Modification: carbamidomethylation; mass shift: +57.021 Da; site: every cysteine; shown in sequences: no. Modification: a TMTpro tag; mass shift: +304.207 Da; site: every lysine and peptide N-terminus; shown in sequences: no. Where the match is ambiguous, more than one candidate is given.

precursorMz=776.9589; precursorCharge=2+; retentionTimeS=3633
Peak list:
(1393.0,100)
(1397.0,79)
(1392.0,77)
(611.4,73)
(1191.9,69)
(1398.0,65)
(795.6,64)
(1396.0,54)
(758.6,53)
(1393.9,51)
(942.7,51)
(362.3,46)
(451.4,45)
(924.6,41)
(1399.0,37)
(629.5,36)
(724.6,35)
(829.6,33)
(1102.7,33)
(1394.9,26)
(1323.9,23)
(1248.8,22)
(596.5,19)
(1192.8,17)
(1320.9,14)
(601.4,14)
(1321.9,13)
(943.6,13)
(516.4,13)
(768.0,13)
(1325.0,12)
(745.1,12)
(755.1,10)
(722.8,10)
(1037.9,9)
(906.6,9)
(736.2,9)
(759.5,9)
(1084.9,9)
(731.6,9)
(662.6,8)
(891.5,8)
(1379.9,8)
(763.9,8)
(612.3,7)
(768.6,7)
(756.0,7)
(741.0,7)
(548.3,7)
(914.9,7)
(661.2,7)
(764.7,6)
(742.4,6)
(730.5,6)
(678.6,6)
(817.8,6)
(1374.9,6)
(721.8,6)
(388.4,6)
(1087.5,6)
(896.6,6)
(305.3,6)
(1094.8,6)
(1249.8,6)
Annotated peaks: y1 +K at 451.4, y2 +C at 611.4, y3 +L at 724.6, y4 +A at 795.6, y5 +E at 924.6, y7 +GL at 1094.8, y8 +P at 1191.9, y8++ at 596.5, b1 +G at 362.3, b3 +PG at 516.4, b4 +L at 629.5, b5 +E at 758.6, b6 +A at 829.6, b7 +L at 942.7, b8 +C at 1102.7, y5-H2O at 906.6, a5 at 730.5, p-H2O++ at 768.0, y2 isotope at 612.3, b5 isotope at 759.5, b7 isotope at 943.6, y8 isotope at 1192.8
Best match: GPGLEALCK, probability 0.99
Modified residues: only the fixed ones
Share of listed intensity explained: 47%
Backbone bonds with an ion: 8 of 8
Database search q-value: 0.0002
Protein's organism: Homo sapiens
Observed mass: 1551.903 Da

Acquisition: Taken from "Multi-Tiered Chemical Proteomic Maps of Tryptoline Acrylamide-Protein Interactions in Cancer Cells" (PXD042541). Organism(s): Homo sapiens. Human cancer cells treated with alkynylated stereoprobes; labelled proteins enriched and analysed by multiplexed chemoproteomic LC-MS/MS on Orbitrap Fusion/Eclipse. The sample: strain: Ramos; material: cells. The enzyme used for digestion was trypsin. Dissociation method: CID. MS2 resolution: low (0.5 m/z tolerance).